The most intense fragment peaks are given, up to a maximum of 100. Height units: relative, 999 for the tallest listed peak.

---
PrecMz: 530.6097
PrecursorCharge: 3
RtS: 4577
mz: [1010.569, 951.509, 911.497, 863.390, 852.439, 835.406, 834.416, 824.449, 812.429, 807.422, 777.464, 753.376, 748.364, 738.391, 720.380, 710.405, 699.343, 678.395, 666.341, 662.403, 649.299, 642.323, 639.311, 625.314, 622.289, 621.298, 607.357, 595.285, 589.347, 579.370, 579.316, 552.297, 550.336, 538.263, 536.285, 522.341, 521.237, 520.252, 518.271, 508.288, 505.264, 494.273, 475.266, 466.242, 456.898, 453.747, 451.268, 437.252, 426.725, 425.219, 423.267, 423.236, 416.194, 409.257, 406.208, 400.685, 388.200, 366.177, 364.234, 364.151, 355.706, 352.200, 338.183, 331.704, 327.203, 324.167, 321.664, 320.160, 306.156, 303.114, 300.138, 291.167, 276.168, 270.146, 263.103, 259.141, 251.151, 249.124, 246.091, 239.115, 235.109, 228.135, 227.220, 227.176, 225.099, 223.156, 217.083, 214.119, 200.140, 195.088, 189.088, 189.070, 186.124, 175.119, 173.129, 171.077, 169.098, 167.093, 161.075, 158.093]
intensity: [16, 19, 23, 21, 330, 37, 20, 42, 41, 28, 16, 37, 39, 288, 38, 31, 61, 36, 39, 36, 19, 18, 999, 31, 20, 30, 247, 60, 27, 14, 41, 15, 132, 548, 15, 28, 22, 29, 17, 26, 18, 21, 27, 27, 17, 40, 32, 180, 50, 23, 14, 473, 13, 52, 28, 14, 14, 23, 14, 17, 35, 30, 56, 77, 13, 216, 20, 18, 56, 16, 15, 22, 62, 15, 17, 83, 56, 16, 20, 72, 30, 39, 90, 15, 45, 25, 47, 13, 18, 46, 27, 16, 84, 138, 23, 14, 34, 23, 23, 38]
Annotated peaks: y1 (175.119), y2 (276.168), y3 (423.236), y4 (538.263), y5 (639.311), y5++ (320.160), b3 (324.167), b4 (437.252), b5 (550.336), b6 (607.357), b8 (852.439), b8++ (426.725), b9 (951.509), y1-NH3 (158.093), y2-NH3 (259.141), y3-NH3 (406.208), y4-H2O (520.252), y4-NH3 (521.237), y5-H2O (621.298), y5-NH3 (622.289), y11-NH3++ (625.314), b2-H2O (169.098), b3-H2O (306.156), b6-H2O (589.347), b10-NH3++ (518.271), b13-H2O++ (699.343), a4 (409.257), a5 (522.341), a8 (824.449), internal-GM-CO (161.075), internal-NV-CO (186.124), internal-GM (189.070), internal-TD-CO (189.088), internal-NV (214.119), internal-TD (217.083), internal-HL-CO (223.156), internal-SH (225.099), internal-LL (227.176), internal-DF-CO (235.109), internal-MN (246.091), internal-FT (249.124), internal-HL (251.151), internal-DF (263.103), internal-GMN (303.114), internal-SHL (338.183), internal-TDF (364.151), internal-HLL (364.234), internal-LGMN (416.194), internal-SHLL (451.268)
Matches:
- VSHLLGMNVTDFTR: 99%
Modifications: none
Precursor mass error: +2.6 ppm
Intensity explained: 72%
Backbone bonds with an ion: 10 of 13
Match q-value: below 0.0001
From protein: Myosin-9a isoform X1 (myh9a, A0A8M2BD16)
Protein positions: 379-392
Organism: Danio rerio
Measured neutral mass: 1588.807 Da
Residues whose order the peaks leave open: V1-H3, M7-N8

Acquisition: Biological source: Danio rerio. Protein digestion was performed with trypsin. Fragmentation = HCD.